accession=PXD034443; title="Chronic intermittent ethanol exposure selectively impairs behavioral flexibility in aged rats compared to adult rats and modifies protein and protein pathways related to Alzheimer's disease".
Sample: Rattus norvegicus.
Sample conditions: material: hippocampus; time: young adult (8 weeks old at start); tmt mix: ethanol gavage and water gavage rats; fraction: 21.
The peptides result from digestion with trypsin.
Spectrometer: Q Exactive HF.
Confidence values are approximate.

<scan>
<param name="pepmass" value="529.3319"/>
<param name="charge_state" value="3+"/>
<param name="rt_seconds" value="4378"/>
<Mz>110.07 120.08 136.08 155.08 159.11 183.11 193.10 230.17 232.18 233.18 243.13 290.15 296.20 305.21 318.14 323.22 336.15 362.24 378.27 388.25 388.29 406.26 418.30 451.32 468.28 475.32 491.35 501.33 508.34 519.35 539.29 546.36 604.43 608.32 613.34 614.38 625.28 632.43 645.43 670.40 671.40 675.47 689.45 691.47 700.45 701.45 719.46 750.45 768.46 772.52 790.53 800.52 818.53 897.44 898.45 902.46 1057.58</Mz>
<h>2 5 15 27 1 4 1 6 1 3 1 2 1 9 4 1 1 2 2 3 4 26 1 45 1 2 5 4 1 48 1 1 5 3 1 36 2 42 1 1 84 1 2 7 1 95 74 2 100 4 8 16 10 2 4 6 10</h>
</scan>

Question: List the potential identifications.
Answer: [TMTpro]-TLLSVPGYK[TMTpro] 0.99

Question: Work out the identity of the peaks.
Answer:
m/z 136.08: Y immonium
m/z 155.08: int. PG
m/z 305.21: intact tag
m/z 318.14: int. PGY
m/z 378.27: a1+
m/z 406.26: b1+
m/z 451.32: y1+
m/z 491.35: a2+
m/z 501.33: b2-H2O+
m/z 519.35: b2+
m/z 604.43: a3+
m/z 614.38: y2+
m/z 632.43: b3+
m/z 671.40: y3+
m/z 691.47: a4+
m/z 701.45: b4-H2O+
m/z 719.46: b4+
m/z 750.45: y4-H2O+
m/z 768.46: y4+
m/z 790.53: a5+
m/z 800.52: b5-H2O+
m/z 818.53: b5+